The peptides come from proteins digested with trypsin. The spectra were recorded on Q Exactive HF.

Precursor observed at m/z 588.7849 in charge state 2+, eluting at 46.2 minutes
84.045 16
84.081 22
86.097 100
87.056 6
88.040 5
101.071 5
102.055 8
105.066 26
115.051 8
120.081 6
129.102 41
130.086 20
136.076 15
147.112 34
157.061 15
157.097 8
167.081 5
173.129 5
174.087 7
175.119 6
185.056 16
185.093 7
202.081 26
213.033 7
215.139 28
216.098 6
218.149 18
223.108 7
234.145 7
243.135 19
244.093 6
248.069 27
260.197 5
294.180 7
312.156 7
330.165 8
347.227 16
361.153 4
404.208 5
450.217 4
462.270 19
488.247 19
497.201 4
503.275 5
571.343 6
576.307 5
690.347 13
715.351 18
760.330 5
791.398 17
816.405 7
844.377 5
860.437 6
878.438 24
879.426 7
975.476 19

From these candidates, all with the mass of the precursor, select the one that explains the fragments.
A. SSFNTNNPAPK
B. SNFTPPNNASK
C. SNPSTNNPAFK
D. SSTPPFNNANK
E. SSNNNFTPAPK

Pick C, SNPSTNNPAFK. b and y ions matched: 1 for A, 5 for B, 10 for C, 1 for D and 1 for E.

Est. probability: 0.99
Identified fragments: {"147.112": "y1", "294.180": "y2", "462.270": "y4", "576.307": "y5", "690.347": "y6", "791.398": "y7", "878.438": "y8", "975.476": "y9", "488.247": "y9²⁺", "202.081": "b2", "129.102": "y1-H2O", "130.086": "y1-NH3", "860.437": "y8-H2O", "185.056": "b2-NH3", "174.087": "a2", "84.081": "immonium K-NH3", "87.056": "immonium N", "120.081": "immonium F"}